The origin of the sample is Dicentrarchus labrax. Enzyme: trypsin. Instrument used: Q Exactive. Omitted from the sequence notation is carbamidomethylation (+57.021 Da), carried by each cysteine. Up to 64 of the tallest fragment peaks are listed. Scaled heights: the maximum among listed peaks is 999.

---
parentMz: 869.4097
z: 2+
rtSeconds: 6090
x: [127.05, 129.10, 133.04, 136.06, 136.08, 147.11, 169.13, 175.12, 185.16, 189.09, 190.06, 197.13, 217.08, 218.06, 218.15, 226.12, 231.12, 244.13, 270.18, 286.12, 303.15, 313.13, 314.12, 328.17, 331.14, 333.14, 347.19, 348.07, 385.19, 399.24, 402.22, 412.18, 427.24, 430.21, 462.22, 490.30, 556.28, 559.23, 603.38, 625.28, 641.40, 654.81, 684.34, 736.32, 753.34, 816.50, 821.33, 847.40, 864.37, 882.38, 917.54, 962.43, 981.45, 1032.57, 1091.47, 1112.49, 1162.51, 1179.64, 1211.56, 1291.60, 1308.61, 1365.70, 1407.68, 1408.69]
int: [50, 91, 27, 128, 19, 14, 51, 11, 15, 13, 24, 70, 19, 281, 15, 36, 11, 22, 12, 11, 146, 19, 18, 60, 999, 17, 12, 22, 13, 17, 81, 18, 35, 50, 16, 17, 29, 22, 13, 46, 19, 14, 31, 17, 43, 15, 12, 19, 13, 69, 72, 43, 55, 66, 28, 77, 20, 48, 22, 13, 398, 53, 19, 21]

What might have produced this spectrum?
CGLVPVMVEQYDEAK
Certainty: 99%

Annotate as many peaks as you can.
129.10 is y1-H2O, 133.04 is a1, 136.08 is Y immonium, 147.11 is y1, 169.13 is internal VP-CO, 190.06 is a2, 197.13 is internal VP, 218.06 is b2, 218.15 is y2, 231.12 is internal VM, 270.18 is internal GLV, 303.15 is a3, 313.13 is b3-H2O, 328.17 is internal PVM, 331.14 is b3, 347.19 is y3, 402.22 is a4, 427.24 is internal VPVM, 430.21 is b4, 462.22 is y4, 556.28 is internal PVMVE, 625.28 is y5, 654.81 is y11(2+), 684.34 is internal PVMVEQ, 736.32 is y6-NH3, 753.34 is y6, 864.37 is y7-H2O, 882.38 is y7, 981.45 is y8, 1112.49 is y9, 1211.56 is y10, 1308.61 is y11, 1407.68 is y12, 1408.69 is y12 iso1

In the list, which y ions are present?
y1, y2, y3, y4, y5, y6, y7, y8, y9, y10, y11 and y12.